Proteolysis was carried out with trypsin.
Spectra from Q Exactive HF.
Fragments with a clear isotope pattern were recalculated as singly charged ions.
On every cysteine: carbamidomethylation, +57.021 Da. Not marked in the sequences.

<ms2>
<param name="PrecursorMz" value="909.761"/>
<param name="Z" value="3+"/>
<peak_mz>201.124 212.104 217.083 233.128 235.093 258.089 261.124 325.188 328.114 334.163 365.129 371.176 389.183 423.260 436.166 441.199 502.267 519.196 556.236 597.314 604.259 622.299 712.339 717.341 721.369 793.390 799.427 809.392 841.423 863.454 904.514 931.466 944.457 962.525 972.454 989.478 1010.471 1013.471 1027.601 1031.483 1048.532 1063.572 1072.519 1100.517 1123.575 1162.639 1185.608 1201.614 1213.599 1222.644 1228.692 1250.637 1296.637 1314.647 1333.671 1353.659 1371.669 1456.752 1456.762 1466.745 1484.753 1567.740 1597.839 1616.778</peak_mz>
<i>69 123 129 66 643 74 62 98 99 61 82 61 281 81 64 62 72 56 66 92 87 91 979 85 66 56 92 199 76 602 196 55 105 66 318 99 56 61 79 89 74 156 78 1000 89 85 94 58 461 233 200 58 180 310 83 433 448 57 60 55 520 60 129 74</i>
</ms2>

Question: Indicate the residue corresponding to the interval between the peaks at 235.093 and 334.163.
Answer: Difference 99.070, in line with valine (V) (residue mass 99.068).

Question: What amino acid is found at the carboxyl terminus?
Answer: Residue: glutamate (E).

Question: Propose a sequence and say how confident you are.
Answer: RPASNADPYQITGIIMETCFGAVSE (0.99)

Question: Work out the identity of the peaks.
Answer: 217.08 = y2-H2O, 233.13 = int(PY-CO), 235.09 = y2, 261.12 = int(PY), 334.16 = y3, 365.13 = int(CFG), 389.18 = int(PYQ), 436.17 = int(CFGA), 502.27 = int(PYQI), 556.24 = int(PASNAD), 597.31 = b6, 712.34 = b7, 799.43 = b15 2+, 809.39 = b8, 944.46 = a9, 972.45 = b9, 1072.52 = a10, 1100.52 = b10, 1185.61 = a11, 1213.60 = b11, 1296.64 = b12-H2O, 1314.65 = b12, 1353.66 = b13-H2O, 1371.67 = b13, 1456.76 = a14, 1466.75 = b14-H2O, 1484.75 = b14, 1597.84 = b15

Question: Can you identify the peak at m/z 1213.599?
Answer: m/z 1213.599 is assigned as b11, that is, the first 11 residues (RPASNADPYQI), charge 1+.